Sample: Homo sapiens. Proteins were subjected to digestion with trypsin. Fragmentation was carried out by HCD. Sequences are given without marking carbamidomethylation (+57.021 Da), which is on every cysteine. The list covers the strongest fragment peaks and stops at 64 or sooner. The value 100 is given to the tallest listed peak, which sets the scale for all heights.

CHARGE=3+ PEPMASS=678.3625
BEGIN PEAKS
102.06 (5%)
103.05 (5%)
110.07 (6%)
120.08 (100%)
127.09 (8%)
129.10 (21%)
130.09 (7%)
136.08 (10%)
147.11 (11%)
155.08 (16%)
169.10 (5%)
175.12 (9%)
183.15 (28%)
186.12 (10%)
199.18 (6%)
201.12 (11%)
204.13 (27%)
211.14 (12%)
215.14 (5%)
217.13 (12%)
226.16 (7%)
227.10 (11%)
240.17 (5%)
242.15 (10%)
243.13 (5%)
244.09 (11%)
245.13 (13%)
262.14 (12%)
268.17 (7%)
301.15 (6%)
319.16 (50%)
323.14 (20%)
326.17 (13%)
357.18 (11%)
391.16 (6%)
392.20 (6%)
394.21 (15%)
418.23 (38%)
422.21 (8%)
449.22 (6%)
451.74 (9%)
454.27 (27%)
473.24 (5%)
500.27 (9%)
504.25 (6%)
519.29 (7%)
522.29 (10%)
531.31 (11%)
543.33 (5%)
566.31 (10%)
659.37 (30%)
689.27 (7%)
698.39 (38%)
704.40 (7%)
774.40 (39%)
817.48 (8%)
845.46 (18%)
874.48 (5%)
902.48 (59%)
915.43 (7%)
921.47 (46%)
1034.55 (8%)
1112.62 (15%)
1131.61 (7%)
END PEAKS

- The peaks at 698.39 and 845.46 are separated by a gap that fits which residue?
  The residue mass of phenylalanine (F) is 147.07, which matches the gap of 147.07.

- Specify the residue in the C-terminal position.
  Residue: lysine (K).

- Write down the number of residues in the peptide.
  19 residues.

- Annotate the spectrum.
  {"y1 +K": 147.11, "y2 +G": 204.13, "y3 +N[Deamidated]": 319.16, "y4 +V": 418.23, "y5 +I": 531.31, "y7 +GA": 659.37, "y8 +D": 774.40, "y9 +F": 921.47, "y10 +L": 1034.55, "y11 +P": 1131.61, "y11²⁺": 566.31, "b2 +KP": 226.16, "b4 +EV": 454.27, "b6 +PF": 698.39, "b7 +F": 845.46, "b8 +G": 902.48, "b8²⁺": 451.74, "b9²⁺ +P": 500.27, "b10 +L": 1112.62, "y1-H2O": 129.10, "y1-NH3": 130.09, "y2-H2O": 186.12, "y3-H2O": 301.15, "b3-H2O²⁺": 169.10, "a8": 874.48, "int(GP-CO)": 127.09, "int(GP)": 155.08, "int(PL-CO)": 183.15, "int(PL)": 211.14, "int(PF-CO)": 217.13, "int(PE)": 227.10, "int(GAI)": 242.15, "int(DGA)": 244.09, "int(PF)": 245.13, "int(GPL)": 268.17, "int(PEV)": 326.17, "int(DGAI)": 357.18, "int(FDGA)": 391.16, "int(PFF)": 392.20, "int(PFFG)": 449.22, "int(EVPF)": 473.24, "E immonium": 102.06, "F immonium": 120.08}

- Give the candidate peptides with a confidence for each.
  KPEVPFFGPLFDGAIVN[Deamidated]GK
Estimated probability: 0.99
Alternatives: -

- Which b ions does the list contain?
  b2, b4, b6, b7, b8, b9 and b10.